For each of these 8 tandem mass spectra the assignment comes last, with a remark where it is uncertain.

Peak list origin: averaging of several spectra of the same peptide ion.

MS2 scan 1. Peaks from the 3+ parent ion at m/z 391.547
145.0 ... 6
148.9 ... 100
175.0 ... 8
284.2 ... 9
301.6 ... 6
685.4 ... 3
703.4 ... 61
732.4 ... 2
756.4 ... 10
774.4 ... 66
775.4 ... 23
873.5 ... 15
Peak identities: [(175.0, "y1 +R"), (301.6, "y5(2+)"), (703.4, "y6 +T"), (774.4, "y7 +A"), (873.5, "y8 +V"), (685.4, "y6-H2O"), (756.4, "y7-H2O"), (775.4, "y7 iso1")]
Best candidate: LGEVATDSKPR
Probability: 99%

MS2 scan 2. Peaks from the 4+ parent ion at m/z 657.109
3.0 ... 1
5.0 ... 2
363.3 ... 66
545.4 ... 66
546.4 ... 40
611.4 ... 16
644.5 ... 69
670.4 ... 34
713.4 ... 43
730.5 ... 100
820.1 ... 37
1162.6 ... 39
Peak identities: [(545.4, "y5"), (730.5, "y7 +AN"), (363.3, "b3 +L[Label:13C(6)]KD"), (644.5, "b6 +LPA"), (713.4, "y7-NH3")]
Best candidate: L[Label:13C(6)]KDLPAITLDGHQVEVC[Carbamidomethyl]ANIGTVR
Probability: 60%

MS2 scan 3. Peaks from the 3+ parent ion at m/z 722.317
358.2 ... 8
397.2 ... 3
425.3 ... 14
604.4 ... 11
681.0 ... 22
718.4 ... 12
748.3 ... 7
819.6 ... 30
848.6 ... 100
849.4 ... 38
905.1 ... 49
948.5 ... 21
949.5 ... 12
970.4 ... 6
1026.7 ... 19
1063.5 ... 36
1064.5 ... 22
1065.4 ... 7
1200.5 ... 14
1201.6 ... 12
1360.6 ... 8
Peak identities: [(604.4, "y5"), (718.4, "y6 +N"), (819.6, "y7 +T"), (948.5, "y8 +E"), (1063.5, "y9 +D"), (1200.5, "y10 +H"), (1360.6, "y11 +C[Carbamidomethyl]"), (681.0, "y11(2+)"), (848.6, "y14(2+) +GYD"), (905.1, "y15(2+) +L"), (1026.7, "y17(2+) +NE"), (949.5, "y8 iso1"), (1064.5, "y9 iso1"), (1201.6, "y10 iso1")]
Best candidate: LNELGYDC[Carbamidomethyl]HDETNNPAFR
Probability: 99%

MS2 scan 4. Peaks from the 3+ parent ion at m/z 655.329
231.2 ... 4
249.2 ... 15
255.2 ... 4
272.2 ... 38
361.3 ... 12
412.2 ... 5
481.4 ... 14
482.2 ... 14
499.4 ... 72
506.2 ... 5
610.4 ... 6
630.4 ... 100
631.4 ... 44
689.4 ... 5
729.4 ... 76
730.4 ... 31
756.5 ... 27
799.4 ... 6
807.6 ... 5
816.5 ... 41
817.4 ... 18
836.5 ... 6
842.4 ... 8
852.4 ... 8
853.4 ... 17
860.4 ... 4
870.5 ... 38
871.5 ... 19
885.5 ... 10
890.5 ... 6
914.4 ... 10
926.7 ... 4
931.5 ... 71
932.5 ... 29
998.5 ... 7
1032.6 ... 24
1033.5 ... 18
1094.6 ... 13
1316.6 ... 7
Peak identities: [(272.2, "y2 +PR"), (499.4, "y4 +QV"), (630.4, "y5 +M"), (729.4, "y6 +V"), (816.5, "y7 +S"), (931.5, "y8 +N[Deamidated]"), (1094.6, "y9 +Y"), (756.5, "b6"), (870.5, "b7 +N"), (255.2, "y2-NH3"), (481.4, "y4-H2O"), (482.2, "y4-NH3"), (799.4, "y7-NH3"), (914.4, "y8-NH3"), (231.2, "b2-NH3"), (361.3, "b3-H2O"), (852.4, "b7-H2O"), (853.4, "b7-NH3"), (1316.6, "b11-H2O"), (842.4, "a7"), (631.4, "y5 iso1"), (730.4, "y6 iso1"), (817.4, "y7 iso1"), (871.5, "b7 iso1"), (932.5, "y8 iso1")]
Best candidate: KL[Label:13C(6)]MTEFNYN[Deamidated]SVMQVPR
Probability: 99%

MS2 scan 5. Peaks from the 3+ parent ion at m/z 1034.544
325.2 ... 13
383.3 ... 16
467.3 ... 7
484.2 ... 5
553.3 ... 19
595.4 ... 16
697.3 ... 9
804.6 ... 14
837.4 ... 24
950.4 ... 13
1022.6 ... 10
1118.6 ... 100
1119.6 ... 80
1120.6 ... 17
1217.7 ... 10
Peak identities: [(553.3, "y5"), (837.4, "y8 +NGI"), (950.4, "y9 +I"), (1118.6, "y11 +PA"), (1217.7, "y12 +V"), (697.3, "b7-H2O"), (1119.6, "y11 iso1")]
Best candidate: GVQAMLDAVIDYLPSPVDVPAINGIL[Label:13C(6)]DDGK
Probability: 60%

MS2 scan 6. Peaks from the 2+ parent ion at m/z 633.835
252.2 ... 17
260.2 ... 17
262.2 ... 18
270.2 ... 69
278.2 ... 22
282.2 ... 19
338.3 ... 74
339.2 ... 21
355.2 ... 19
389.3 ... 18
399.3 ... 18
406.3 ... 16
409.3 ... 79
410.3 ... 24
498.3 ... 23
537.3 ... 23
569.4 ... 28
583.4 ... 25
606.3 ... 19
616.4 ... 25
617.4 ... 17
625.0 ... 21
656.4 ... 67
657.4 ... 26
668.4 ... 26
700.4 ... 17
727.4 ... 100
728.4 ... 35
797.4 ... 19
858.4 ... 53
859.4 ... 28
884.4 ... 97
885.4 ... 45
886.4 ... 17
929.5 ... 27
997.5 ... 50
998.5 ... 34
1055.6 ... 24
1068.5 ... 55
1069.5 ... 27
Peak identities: [(399.3, "y3 +SHR"), (498.3, "y4 +V"), (569.4, "y5 +A"), (656.4, "y6 +S"), (727.4, "y7 +A"), (858.4, "y8 +M"), (929.5, "y9 +A"), (338.3, "b3 +Q[Gln->pyro-Glu]LL"), (409.3, "b4 +A"), (355.2, "y7-H2O(2+)"), (583.4, "a6"), (625.0, "precursor-H2O(2+)"), (410.3, "b4 iso1"), (657.4, "y6 iso1"), (728.4, "y7 iso1"), (859.4, "y8 iso1")]
Best candidate: Q[Gln->pyro-Glu]LLAMASAVSHR
Probability: 99%

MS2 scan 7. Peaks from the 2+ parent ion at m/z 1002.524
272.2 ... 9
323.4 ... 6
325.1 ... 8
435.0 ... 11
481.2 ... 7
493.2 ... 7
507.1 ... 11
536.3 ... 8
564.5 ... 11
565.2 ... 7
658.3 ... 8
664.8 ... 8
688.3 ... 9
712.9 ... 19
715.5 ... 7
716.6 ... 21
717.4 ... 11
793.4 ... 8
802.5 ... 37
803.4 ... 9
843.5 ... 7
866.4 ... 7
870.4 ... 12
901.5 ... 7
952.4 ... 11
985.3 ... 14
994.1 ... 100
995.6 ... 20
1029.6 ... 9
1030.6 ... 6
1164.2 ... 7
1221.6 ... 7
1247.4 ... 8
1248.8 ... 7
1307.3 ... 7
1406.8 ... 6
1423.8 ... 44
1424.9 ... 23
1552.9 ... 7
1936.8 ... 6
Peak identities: [(272.2, "y2 +PR"), (802.5, "y7"), (901.5, "y8 +V"), (1029.6, "y9 +Q"), (1423.8, "y13"), (325.1, "b3 +QPV"), (688.3, "y6-NH3"), (1406.8, "y13-NH3"), (803.4, "y7 iso1"), (1030.6, "y9 iso1"), (1424.9, "y13 iso1")]
Best candidate: QPVQQPPEAQVPPQHAPR
Probability: 90%

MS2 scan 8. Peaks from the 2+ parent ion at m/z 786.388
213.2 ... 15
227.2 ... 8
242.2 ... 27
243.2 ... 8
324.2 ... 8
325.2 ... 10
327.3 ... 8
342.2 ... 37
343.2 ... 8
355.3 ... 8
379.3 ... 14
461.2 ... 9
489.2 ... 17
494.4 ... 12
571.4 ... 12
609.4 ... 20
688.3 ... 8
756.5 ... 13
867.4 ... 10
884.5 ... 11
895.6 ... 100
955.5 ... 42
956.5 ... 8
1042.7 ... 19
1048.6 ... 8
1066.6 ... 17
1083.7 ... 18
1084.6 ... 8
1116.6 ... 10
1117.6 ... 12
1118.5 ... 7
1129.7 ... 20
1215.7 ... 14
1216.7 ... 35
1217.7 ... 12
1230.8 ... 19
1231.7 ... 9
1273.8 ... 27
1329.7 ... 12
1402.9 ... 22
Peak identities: [(379.3, "y3 +LL[Label:13C(6)]K"), (494.4, "y4 +D"), (609.4, "y5 +N[Deamidated]"), (756.5, "y6 +F"), (884.5, "y7 +Q"), (955.5, "y8 +A"), (1083.7, "y9 +Q"), (1230.8, "y10 +F"), (213.2, "b2 +DP"), (342.2, "b3 +E"), (489.2, "b4 +F"), (688.3, "b6 +QA"), (867.4, "y7-NH3"), (1066.6, "y9-NH3"), (324.2, "b3-H2O"), (325.2, "b3-NH3"), (461.2, "a4"), (956.5, "y8 iso1"), (1084.6, "y9 iso1"), (1231.7, "y10 iso1")]
Best candidate: DPEFQAQFN[Deamidated]DLL[Label:13C(6)]K
Probability: 99%

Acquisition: The sample was prepared from Escherichia coli. Fragmented by HCD. The fragment scans are low resolution (about ±0.5 m/z).